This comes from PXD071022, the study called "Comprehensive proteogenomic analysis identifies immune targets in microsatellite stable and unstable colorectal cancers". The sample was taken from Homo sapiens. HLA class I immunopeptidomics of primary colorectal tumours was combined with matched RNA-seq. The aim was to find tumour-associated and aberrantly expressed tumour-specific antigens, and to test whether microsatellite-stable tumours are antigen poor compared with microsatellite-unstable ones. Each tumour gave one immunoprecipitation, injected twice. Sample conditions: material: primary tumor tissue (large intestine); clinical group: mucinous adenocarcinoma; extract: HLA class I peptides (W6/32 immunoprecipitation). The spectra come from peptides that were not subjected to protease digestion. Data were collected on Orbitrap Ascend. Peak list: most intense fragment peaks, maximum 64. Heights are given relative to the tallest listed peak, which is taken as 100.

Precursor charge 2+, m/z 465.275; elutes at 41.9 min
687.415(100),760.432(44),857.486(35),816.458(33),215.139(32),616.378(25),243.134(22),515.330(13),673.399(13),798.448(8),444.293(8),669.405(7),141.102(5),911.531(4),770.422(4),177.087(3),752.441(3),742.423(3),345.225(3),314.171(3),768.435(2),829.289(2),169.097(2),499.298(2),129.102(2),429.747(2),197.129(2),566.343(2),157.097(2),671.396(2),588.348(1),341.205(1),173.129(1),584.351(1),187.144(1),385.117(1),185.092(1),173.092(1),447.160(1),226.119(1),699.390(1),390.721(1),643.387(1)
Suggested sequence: IEATAVRAV
ID confidence: 0.95
Other candidates: LEATAVGLR (0.05)
Modifications: none
Elemental formula: C40H72N12O13
Calculated monoisotopic mass: 928.5342 Da
Matched intensity: 63%
Bond coverage: 6 of 8
Neutral mass: 928.535 Da
Order not shown by the fragments: R7-V9
Fragment matches (best match):
AT internal 173.092
a2 215.139
b2 243.134
b3 314.171
y3 345.225
y4 444.293
y5 515.330
y6 616.378
y7-H2O 669.405
y7 687.415
y8-H2O 798.448
y8 816.458